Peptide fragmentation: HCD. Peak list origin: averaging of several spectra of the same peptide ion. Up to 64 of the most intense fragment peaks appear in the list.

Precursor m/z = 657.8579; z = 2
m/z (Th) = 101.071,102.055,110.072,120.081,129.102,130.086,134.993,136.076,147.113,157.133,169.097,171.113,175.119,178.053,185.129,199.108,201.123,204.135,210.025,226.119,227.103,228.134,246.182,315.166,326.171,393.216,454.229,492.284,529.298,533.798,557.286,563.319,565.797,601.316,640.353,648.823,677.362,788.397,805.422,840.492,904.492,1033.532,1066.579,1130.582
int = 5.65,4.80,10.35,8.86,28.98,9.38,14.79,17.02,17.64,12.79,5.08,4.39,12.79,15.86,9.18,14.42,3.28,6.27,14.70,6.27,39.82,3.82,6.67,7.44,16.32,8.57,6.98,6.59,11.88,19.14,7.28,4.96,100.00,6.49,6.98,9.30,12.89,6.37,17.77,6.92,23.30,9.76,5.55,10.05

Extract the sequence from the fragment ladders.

With m/z 657.8579 and charge 2+, the precursor has a neutral mass of 1313.701 Da.

y series, C-terminal residue first, counted from water plus a proton (19.018):
y1 147.113: +128.095 = K
y2 246.182: +99.069 = V
y3 393.216: +147.034 = M(+15.99)
y4 492.284: +99.068 = V
y5 563.319: +71.035 = A
y6 677.362: +114.043 = N
y7 805.422: +128.060 = Q
y8 904.492: +99.070 = V
y9 1033.532: +129.040 = E
y10 1130.582: +97.050 = P
Final y -> MH+: 184.13 = maybe A + L/I; order not shown

Reading, N- to C-terminus: [184.13]PEVQNAVM[Oxidation]VK (unresolved stretches are given as masses).

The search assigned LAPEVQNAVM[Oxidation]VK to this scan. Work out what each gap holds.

184.13 = LA (calculated 184.121)
Calculated mass 1313.701 Da; observed 1313.701 Da.

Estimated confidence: firm
Peak assignments: y10(2+) (565.80); internal PE (227.10); y1-H2O (129.10); y8 (904.49); y10-CH4SO(2+) (533.80); y7 (805.42); y1 (147.11); internal PEV (326.17); internal PE-CO (199.11); y6 (677.36); a2 (157.13); y10 (1130.58); y9 (1033.53); y1-NH3 (130.09); b2 (185.13); y3 (393.22); y10-NH3(2+) (557.29); internal PEVQ (454.23); y8-CH4SO (840.49); y2 (246.18); y4 (492.28); y11(2+) (601.32); y7-NH3 (788.40); immonium Q (101.07); y10-CH4SO (1066.58); internal AP (169.10); y5 (563.32); immonium E (102.06); internal AV (171.11); internal VQ (228.13)